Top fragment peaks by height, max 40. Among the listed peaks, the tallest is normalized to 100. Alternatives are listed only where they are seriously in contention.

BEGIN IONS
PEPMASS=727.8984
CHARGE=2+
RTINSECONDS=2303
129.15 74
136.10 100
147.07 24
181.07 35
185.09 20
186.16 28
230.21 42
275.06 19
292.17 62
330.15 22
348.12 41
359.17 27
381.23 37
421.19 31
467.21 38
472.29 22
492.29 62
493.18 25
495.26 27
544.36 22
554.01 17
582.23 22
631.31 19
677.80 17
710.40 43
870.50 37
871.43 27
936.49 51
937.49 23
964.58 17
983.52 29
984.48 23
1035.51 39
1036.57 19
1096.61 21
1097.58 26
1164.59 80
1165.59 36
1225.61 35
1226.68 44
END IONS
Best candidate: TKELLNTYPFTK (near certain, 99%)
Formula: C68H107N15O20 | Monoisotopic mass: 1453.7817 Da | Precursor error: +0.4 ppm | Matched intensity: 39% | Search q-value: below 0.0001 | Protein match: Unconventional myosin-VIIb (Myo7b, Q99MZ6) | Measured neutral mass: 1453.782 Da
Peak identities: 129.15: y1-H2O, 136.10: Imm-Y, 147.07: y1, 230.21: b2, 359.17: b3, 472.29: b4, 492.29: y4, 493.18: y4 iso1, 677.80: y11(2+), 870.50: y7, 983.52: y8, 984.48: y8 iso1, 1096.61: y9, 1225.61: y10

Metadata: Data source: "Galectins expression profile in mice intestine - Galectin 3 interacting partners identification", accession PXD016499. Sample: Mus musculus. The protease used was trypsin. Fragmentation method: HCD. Fragment m/z values are accurate only to about 0.5.